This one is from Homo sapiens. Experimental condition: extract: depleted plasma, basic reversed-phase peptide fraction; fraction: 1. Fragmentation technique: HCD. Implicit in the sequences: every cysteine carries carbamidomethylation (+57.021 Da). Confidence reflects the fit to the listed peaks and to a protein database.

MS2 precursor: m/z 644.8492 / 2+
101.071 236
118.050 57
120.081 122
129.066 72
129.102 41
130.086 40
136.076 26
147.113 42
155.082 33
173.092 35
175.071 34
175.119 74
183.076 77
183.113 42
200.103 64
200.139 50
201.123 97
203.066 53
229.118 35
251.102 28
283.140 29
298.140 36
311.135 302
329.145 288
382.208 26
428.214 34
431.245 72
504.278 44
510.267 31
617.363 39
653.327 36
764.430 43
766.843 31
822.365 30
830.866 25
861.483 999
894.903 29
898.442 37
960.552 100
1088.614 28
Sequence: EAQVPFLSLER (near certain)
Mods: none
Calculated monoisotopic mass: 1287.6823 Da
Error: +1.2 ppm
Bonds covered: 7 of 10
Protein's organism: Homo sapiens
Residues whose order the peaks leave open: E1-A2, S8-E10
Assignments: {"101.071": "imm(Q)", "120.081": "imm(F)", "173.092": "a2", "175.119": "y1", "183.076": "b2-H2O", "183.113": "int(LS-H2O)", "200.103": "int(AQ)", "201.123": "int(LS)", "311.135": "b3-H2O", "329.145": "b3", "428.214": "b4", "431.245": "y7²⁺", "504.278": "y4", "617.363": "y5", "764.430": "y6", "861.483": "y7", "960.552": "y8", "1088.614": "y9"}